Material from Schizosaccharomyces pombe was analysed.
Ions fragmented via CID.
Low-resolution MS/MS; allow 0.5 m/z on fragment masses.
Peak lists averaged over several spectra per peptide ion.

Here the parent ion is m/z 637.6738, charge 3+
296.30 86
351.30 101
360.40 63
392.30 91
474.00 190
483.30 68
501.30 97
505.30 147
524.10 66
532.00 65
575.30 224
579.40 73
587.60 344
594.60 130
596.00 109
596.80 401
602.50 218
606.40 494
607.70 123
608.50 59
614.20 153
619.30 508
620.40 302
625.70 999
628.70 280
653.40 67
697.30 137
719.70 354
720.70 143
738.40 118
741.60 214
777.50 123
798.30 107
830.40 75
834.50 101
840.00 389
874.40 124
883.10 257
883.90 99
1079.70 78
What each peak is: 505.30 (y5); 606.40 (y6); 719.70 (y7); 360.40 (y7++); 474.00 (y9++); 697.30 (y13++); 483.30 (b9++); 1079.70 (b10); 596.80 (b11++); 653.40 (b12++); 501.30 (b5-H2O); 614.20 (b6-H2O); 777.50 (b7-H2O); 834.50 (b8-H2O); 738.40 (b14-H2O++); 830.40 (b16-H2O++); 720.70 (y7 13C)
Candidate sequences:
1) ETSNSLYGLNLITSLASK - high
Molecular formula: C83H139N21O30
Intensity explained: 36%
Bonds covered: 6 of 17
Source protein: Large ribosomal subunit protein mL53 (mrpl44, P62506)
Location: 34-51
Taxon: Schizosaccharomyces pombe
Order not shown by the fragments: E1-S5, L6-L9, S14-K18